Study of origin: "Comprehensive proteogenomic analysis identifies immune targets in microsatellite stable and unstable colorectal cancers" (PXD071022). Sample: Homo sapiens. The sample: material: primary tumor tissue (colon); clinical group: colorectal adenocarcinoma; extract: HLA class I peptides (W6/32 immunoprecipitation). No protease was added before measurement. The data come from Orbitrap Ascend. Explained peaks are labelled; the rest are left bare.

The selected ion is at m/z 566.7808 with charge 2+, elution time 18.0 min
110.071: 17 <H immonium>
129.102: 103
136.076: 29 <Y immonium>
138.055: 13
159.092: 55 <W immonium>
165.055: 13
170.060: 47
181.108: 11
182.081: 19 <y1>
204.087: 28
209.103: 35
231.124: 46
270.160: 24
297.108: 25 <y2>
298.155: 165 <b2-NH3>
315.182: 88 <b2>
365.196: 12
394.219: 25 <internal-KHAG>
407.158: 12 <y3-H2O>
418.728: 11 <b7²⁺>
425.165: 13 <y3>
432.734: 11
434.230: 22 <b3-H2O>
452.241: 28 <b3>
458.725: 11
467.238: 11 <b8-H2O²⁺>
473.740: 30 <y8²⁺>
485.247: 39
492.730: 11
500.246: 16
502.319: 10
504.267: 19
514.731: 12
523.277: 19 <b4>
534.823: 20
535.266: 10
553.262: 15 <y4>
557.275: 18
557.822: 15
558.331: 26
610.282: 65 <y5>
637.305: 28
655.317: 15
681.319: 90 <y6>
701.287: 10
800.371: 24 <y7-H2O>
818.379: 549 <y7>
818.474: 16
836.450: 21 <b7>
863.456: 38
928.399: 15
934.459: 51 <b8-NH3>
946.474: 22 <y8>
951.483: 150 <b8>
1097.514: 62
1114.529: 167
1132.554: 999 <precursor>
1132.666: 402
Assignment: WKHAGKQDY, 99%
Mods: none; Calculated mass: 1131.5461 Da; Explained intensity: 66%; Bonds covered: 8 of 8